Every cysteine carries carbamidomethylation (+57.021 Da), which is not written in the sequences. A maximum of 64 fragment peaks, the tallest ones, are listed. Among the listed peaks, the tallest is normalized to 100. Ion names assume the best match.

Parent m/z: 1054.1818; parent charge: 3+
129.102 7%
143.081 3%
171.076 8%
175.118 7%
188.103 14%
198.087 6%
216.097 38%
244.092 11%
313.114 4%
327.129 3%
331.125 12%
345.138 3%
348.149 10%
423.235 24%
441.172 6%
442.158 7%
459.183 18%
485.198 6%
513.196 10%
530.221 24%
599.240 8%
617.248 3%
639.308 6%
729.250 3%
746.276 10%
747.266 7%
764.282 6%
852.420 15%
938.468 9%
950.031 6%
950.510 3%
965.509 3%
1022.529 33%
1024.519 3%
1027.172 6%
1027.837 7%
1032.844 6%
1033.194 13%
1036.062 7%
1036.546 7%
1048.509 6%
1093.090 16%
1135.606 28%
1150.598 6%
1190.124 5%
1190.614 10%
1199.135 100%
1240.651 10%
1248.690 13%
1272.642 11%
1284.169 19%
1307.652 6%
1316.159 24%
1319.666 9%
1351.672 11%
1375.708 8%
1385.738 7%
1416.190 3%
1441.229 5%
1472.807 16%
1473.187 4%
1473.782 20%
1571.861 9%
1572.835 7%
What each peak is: {"175.118": "y1", "423.235": "y3", "639.308": "y5", "852.420": "y7", "965.509": "y8", "1022.529": "y9", "1135.606": "y10", "1248.690": "y11", "1385.738": "y12", "1472.807": "y13", "1571.861": "y14", "950.031": "y17++", "1036.062": "y19++", "1093.090": "y20++", "1150.598": "y21++", "1199.135": "y22++", "1272.642": "y23++", "1316.159": "y24++", "1351.672": "y25++", "216.097": "b2", "331.125": "b3", "459.183": "b4", "530.221": "b5", "617.248": "b6", "764.282": "b7", "1190.124": "y22-H2O++", "1190.614": "y22-NH3++", "1240.651": "y23-CH4SO++", "1284.169": "y24-CH4SO++", "1307.652": "y24-NH3++", "198.087": "b2-H2O", "313.114": "b3-H2O", "441.172": "b4-H2O", "442.158": "b4-NH3", "513.196": "b5-NH3", "599.240": "b6-H2O", "746.276": "b7-H2O", "747.266": "b7-NH3", "188.103": "a2", "1032.844": "precursor-CH4SO+++", "1048.509": "precursor-NH3+++", "143.081": "int. AA", "244.092": "int. DQ", "327.129": "int. PDN", "345.138": "int. TDQ"}
Best hit: NTDQASM(ox)PDNTAAQKVSHLLGINVTDFTR - high
Modifications: oxidation on M7; Theoretical neutral mass: 3159.5255 Da; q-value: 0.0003; Protein match: Myosin-9 (Myh9, Q8VDD5); Location: 359-387; Organism: Mus musculus; Neutral mass: 3159.524 Da; Order taken from the database: N1-T2, T11-A12, A13-K15, N23-V24, T25-D26, F27-T28

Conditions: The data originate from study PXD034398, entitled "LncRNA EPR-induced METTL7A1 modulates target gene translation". The sample was prepared from Mus musculus. enzyme=trypsin. Spectra from Q Exactive.